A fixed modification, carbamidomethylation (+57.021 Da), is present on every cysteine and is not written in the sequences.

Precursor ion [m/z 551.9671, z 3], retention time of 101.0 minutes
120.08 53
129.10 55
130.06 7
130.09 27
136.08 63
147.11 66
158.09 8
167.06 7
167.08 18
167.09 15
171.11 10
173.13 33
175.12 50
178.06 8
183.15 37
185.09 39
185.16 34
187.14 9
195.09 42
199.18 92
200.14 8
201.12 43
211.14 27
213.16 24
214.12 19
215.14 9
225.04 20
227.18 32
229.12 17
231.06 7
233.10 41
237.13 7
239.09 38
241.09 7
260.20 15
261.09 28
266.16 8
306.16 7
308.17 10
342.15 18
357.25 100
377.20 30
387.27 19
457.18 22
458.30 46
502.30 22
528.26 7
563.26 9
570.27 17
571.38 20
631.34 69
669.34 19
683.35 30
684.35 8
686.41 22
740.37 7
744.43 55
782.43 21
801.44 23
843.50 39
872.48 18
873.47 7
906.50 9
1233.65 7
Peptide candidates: {"LIGHFDVADDITPIK": "firm"}
Modified residues: none | Formula: C76H120N18O23 | Calculated mass: 1652.8774 Da | Mass error: +1.3 ppm | Backbone bonds with an ion: 11 of 14 | Source protein: Peptidase S9 prolyl oligopeptidase catalytic domain-containing protein (LOC100794040, K7MQY6) | Residues: 654-668 | Protein's organism: Glycine max
Annotated peaks: 357.25 y3 | 199.18 a2 | 147.11 y1 | 129.10 y1-H2O | 120.08 immonium F | 458.30 y4 | 227.18 b2 | 683.35 b6 | 130.09 y1-NH3 | 801.44 y7 | 457.18 internal GHFD | 686.41 y6 | 782.43 b7 | 571.38 y5 | 872.48 y8 | 260.20 y2 | 308.17 internal IGH | 1233.65 y11
Another precursor seems to contribute: EMVIEDLVR, charge 2, m/z 552.29; its peaks: 175.12 y1 | 261.09 b2 | 387.27 y3 | 502.30 y4 | 631.34 y5 | 744.43 y6 | 843.50 y7

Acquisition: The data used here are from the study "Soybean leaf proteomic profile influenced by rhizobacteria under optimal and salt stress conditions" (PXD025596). The sample is from Glycine max. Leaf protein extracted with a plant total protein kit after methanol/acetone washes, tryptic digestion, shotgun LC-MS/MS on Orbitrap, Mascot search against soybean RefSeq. Recorded for this sample: material: leaf; setting: growth chamber, vermiculite; time: 28 days after planting. The proteins were cleaved with trypsin. Instrument used: Q Exactive HF.